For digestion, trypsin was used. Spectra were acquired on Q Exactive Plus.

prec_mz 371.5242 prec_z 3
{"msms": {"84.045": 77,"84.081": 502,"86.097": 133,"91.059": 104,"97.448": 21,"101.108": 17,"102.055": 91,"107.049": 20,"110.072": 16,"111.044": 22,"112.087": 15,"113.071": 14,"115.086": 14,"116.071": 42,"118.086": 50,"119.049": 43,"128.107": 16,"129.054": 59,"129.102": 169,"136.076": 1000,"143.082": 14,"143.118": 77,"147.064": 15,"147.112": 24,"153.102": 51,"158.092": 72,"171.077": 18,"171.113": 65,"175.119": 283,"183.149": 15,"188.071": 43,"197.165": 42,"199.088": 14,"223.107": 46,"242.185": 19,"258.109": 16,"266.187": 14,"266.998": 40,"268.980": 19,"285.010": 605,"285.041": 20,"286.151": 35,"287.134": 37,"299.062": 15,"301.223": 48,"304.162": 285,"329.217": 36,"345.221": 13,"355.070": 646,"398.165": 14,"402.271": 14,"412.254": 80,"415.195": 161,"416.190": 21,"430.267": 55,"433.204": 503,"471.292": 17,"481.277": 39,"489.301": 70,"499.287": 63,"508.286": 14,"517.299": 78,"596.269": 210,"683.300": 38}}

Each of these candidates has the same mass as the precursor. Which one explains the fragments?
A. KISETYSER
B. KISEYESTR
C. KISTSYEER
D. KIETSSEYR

Option C: KISTSYEER.

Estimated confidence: almost certain, 99%
Marked peaks: 136.076 [imm Y]; 433.204 [y(3)]; 84.081 [imm K-NH3]; 304.162 [y(2)]; 175.119 [y(1)]; 596.269 [y(4)]; 415.195 [y(3)-H2O]; 86.097 [imm L/I]; 102.055 [imm E]; 412.254 [b(4)-H2O]; 517.299 [b(5)]; 84.045 [imm E-H2O]; 158.092 [y(1)-NH3]; 489.301 [a(5)]; 499.287 [b(5)-H2O]; 430.267 [b(4)]; 301.223 [a(3)]; 683.300 [y(5)]; 287.134 [y(2)-NH3]; 329.217 [b(3)]; 286.151 [y(2)-H2O]; 242.185 [b(2)]; 101.108 [a(1)]; 112.087 [imm R-NH3]; 402.271 [a(4)]